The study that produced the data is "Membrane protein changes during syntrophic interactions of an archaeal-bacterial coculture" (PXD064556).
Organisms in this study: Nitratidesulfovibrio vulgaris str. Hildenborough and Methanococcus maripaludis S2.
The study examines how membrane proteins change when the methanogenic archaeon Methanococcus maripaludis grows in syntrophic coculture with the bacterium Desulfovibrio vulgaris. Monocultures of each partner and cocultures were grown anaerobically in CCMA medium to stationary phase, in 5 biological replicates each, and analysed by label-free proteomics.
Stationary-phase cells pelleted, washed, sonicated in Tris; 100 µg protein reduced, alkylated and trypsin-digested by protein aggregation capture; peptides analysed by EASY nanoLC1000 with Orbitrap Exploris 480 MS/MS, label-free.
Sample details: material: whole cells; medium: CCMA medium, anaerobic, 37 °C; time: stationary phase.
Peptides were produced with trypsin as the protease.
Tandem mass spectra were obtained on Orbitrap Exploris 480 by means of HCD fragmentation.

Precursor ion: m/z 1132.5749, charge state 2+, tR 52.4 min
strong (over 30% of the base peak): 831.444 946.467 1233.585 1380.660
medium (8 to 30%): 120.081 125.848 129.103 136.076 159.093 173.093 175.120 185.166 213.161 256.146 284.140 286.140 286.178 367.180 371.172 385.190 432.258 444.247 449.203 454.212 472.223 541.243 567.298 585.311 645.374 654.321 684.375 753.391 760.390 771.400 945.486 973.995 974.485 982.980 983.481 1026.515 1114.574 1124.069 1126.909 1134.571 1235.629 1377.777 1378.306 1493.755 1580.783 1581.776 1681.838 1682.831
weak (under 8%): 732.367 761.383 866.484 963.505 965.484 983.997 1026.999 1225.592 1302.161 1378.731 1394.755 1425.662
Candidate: LVSPWTSIFTWDADNVGSLR
How sure: 0.99
Other possibilities: nothing close
Theoretical neutral mass: 2263.1273 Da
Precursor error: +3.5 ppm
Backbone bonds with an ion: 13 of 19
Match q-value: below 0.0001
Species: Nitratidesulfovibrio vulgaris
Order taken from the database: L1-V2, P4-W5, T10-W11, N15-V16, G17-L19
Labelled peaks: 175.120 [y1 +R], 432.258 [y4 +GSL], 645.374 [y6 +NV], 760.390 [y7 +D], 831.444 [y8 +A], 946.467 [y9 +D], 1233.585 [y11 +TW], 1380.660 [y12 +F], 1493.755 [y13 +I], 1580.783 [y14 +S], 1681.838 [y15 +T], 982.980 [y17++ +PW], 1026.515 [y18++ +S], 213.161 [b2 +LV], 684.375 [b6], 771.400 [b7 +S], 973.995 [y17-H2O++], 974.485 [y17-NH3++], 753.391 [b7-H2O], 866.484 [b8-H2O], 1114.574 [b10-H2O], 185.166 [a2], 1124.069 [p-NH3++], 256.146 [int PW-CO], 284.140 [int PW], 367.180 [int PWT-H2O], 371.172 [int SPW], 385.190 [int PWT], 472.223 [int SPWT], 585.311 [int PWTSI], 120.081 [imm(F)], 159.093 [imm(W)], 983.481 [y17++ iso1], 1581.776 [y14 iso1], 1682.831 [y15 iso1]